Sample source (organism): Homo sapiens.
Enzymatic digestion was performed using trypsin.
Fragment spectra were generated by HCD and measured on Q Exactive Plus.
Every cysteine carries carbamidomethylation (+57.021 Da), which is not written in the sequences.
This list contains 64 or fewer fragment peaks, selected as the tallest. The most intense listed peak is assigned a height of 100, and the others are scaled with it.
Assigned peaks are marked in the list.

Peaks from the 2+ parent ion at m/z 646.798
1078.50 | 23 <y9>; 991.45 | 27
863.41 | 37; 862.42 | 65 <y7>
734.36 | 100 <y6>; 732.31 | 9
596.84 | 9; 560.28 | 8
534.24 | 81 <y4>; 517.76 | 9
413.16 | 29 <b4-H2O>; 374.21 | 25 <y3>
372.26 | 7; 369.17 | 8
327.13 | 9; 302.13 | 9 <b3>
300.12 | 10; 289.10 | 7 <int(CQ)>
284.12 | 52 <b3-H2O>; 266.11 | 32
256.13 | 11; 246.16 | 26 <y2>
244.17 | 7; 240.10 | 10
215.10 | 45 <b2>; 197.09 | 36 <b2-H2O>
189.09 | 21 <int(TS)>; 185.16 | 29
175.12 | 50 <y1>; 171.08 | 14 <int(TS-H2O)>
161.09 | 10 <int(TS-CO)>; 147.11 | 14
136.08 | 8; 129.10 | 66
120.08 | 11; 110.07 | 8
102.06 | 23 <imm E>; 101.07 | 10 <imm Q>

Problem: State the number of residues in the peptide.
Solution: A total of 11 residues.

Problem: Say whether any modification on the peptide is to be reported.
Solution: Yes. Modification(s): acetylation on the N-terminus.

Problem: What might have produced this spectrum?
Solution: [Acetyl]-ATSEQSICQAR
Confidence in the match: 99%

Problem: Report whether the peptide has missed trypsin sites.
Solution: No missed sites.

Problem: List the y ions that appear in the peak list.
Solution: y1, y2, y3, y4, y6, y7 and y9.

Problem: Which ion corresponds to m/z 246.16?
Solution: At m/z 246.16 the ion is y2, which denotes the last 2 residues (AR), charge 1+.